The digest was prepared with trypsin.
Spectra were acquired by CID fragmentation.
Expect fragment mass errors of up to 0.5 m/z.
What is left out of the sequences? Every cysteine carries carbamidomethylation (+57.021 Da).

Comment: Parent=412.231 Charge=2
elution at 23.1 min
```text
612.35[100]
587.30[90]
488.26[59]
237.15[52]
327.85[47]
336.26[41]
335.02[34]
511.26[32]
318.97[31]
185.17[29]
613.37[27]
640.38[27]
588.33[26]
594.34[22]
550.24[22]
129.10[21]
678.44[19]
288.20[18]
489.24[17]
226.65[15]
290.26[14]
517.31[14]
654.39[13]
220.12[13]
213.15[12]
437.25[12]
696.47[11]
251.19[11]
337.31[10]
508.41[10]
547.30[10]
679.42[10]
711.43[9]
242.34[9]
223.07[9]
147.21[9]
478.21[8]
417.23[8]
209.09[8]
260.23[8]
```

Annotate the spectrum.
417.23 y4, 488.26 y5 +A, 587.30 y6 +V, 237.15 b2 +VH, 336.26 b3 +V, 478.21 b5 +AA, 517.31 b6-H2O, 489.24 y5 M+1, 588.33 y6 M+1

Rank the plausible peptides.
- VHVAAGNR (98%)

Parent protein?
Uncharacterized protein (Bd1160, Q6MNS7, Bdellovibrio bacteriovorus), residues 321 to 328.

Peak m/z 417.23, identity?
m/z 417.23, ion y4, the last 4 residues (AGNR), charge 1+.

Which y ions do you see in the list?
y4, y5 and y6.